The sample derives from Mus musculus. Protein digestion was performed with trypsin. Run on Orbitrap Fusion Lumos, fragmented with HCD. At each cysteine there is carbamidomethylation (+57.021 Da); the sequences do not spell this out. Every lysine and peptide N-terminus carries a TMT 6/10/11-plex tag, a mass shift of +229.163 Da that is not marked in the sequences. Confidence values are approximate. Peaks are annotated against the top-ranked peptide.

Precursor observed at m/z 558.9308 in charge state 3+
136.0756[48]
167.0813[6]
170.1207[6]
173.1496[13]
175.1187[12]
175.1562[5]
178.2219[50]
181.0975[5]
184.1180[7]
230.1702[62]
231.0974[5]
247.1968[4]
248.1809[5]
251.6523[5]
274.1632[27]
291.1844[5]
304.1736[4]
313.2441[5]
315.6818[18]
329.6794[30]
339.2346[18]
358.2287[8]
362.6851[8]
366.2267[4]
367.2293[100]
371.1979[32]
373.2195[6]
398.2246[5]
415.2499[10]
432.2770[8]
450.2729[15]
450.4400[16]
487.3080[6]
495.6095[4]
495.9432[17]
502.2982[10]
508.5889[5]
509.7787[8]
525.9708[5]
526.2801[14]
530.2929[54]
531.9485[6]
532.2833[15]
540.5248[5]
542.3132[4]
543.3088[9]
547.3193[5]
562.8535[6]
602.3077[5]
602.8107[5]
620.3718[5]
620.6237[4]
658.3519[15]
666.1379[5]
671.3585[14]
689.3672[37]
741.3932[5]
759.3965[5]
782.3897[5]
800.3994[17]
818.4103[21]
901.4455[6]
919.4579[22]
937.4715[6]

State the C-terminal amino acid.
The residue is aspartate (D).

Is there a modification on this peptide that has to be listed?
The answer is yes: phosphorylation on S8.

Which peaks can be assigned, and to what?
367.2293 [b1], 184.1180 [b1++], 530.2929 [b2], 658.3519 [b3], 329.6794 [b3++], 759.3965 [b4], 689.3672 [y4-H3PO4], 818.4103 [y5-H3PO4], 919.4579 [y6-H3PO4], 741.3932 [b4-H2O], 371.1979 [b4-H2O++], 339.2346 [a1], 502.2982 [a2], 231.0974 [int. TE], 487.3080 [int. EK], 136.0756 [Y immonium], 230.1702 [tag ion]

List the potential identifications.
HYQTEEKS[Phospho]D (95%); or HYQT[Phospho]EEKSD (5%)
These differ only in where the modification sits.

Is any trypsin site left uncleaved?
Yes, 1; the enzyme did not cut after K7.

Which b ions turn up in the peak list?
b1, b2, b3 and b4.

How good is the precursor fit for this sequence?
The calculated value is m/z 558.9307, and the resulting error is +0.1 ppm.

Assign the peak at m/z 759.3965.
The peak at m/z 759.3965 is the ion b4, which here means the first 4 residues (HYQT), charge 1+.